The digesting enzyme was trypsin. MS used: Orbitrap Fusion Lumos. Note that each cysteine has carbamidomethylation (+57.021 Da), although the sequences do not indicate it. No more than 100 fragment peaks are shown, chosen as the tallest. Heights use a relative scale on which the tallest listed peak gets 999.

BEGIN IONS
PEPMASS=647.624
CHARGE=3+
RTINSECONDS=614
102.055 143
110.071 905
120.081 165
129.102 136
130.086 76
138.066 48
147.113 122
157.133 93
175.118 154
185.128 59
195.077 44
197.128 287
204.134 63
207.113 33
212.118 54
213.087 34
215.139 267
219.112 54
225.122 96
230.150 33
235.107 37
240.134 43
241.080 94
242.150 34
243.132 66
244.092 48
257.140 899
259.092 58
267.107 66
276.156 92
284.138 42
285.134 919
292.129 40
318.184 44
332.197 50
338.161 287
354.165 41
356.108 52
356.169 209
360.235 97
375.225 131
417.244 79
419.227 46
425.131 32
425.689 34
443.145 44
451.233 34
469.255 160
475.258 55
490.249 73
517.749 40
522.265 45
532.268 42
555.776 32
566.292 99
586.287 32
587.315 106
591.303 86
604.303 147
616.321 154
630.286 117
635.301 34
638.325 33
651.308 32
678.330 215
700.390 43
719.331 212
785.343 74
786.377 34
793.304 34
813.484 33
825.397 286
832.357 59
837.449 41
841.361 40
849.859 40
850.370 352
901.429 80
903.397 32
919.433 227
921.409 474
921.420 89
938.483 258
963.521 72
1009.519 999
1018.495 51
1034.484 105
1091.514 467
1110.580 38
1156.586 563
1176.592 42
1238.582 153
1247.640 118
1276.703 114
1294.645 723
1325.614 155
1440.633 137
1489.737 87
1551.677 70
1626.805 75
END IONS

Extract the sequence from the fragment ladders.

Precursor at m/z 647.624 and 3+, hence neutral mass 1939.850 Da.

y ladder, starting at 19.018 for water plus a proton, read from the C-terminus:
y1 147.113: +128.095 = K
y3 360.235: +213.122 = perhaps G + R, or N + V (order unknown)
y4 475.258: +115.023 = D
y5 604.303: +129.045 = E
y6 719.331: +115.028 = D
y7 850.370: +131.039 = M
y8 921.409: +71.039 = A
y9 1034.484: +113.075 = L/I
y10 1091.514: +57.030 = G
y11 1238.582: +147.068 = F
y12 1325.614: +87.032 = S
y13 1440.633: +115.019 = D
The gap from the last y ion to the whole peptide (MH+) is 500.22, which corresponds to a gap, left open

These steps get as far as {500.22}DSFGLAMDED{213.122}K, leaving the gaps open. L = Leu or Ile.

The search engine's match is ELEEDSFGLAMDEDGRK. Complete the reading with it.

Gap 500.22 -> ELEE (500.212)
Gap 213.122 -> GR (213.123)
The whole peptide comes to 1939.847 Da, against 1939.850 measured.

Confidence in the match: 99%
Peak assignments: 102.055 a1 | 120.081 immonium F | 129.102 y1-H2O | 130.086 y1-NH3 | 147.113 y1 | 215.139 a2 | 225.122 b2-H2O | 242.150 internal GLA | 243.132 b2 | 292.129 internal SFG | 354.165 b3-H2O | 360.235 y3 | 425.689 y7 2+ | 475.258 y4 | 517.749 y9 2+ | 586.287 y5-H2O | 604.303 y5 | 719.331 y6 | 785.343 y14 2+ | 832.357 y7-H2O | 841.361 y15-NH3 2+ | 849.859 y15 2+ | 850.370 y7 | 903.397 y8-H2O | 921.409 y8 | 1034.484 y9 | 1091.514 y10 | 1238.582 y11 | 1325.614 y12 | 1440.633 y13 | 1551.677 y14-H2O